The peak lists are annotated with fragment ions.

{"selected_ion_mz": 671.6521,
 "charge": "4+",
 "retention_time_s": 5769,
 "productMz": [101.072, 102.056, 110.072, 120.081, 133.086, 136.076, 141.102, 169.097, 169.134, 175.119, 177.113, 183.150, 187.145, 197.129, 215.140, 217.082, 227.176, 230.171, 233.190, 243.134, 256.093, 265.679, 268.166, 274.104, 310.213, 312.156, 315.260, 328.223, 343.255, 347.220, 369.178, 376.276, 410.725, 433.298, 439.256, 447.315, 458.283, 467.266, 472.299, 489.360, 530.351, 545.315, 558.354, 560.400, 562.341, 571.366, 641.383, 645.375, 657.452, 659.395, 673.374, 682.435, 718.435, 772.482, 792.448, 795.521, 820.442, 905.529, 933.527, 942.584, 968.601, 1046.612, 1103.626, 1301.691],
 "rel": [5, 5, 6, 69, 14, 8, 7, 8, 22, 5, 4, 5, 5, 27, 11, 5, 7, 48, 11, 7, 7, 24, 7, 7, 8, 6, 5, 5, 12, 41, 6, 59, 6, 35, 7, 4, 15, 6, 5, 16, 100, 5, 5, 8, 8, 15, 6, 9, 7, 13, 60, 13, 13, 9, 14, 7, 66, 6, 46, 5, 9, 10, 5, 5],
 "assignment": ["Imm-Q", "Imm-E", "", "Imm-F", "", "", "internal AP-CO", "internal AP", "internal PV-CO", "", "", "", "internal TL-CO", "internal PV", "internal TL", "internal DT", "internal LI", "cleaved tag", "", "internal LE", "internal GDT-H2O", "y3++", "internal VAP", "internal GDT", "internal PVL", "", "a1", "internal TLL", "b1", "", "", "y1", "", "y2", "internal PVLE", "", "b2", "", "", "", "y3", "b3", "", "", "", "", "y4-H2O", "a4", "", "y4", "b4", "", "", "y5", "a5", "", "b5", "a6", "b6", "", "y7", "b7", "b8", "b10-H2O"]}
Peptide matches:
#1 (+229.16)-IDSQFLIGDTLLVAPVLEPGK(+229.16): 99%
PTMs: a TMT 6/10/11-plex tag on the N-terminus and a TMT 6/10/11-plex tag on K21
Elemental formula: C119[13C]8H209N25[15N]2O35
Precursor error: +6.7 ppm
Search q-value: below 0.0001
Organism: Mus musculus
Measured neutral mass: 2682.579 Da

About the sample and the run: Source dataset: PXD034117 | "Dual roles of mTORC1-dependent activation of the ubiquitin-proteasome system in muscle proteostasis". The sample analysed here came from Mus musculus. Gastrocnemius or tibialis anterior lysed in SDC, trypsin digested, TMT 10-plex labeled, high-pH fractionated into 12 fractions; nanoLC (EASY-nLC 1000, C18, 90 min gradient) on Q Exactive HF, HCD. Experimental condition: material: skeletal muscle. The proteins had been digested by trypsin. Tandem mass spectra were obtained on Q Exactive HF.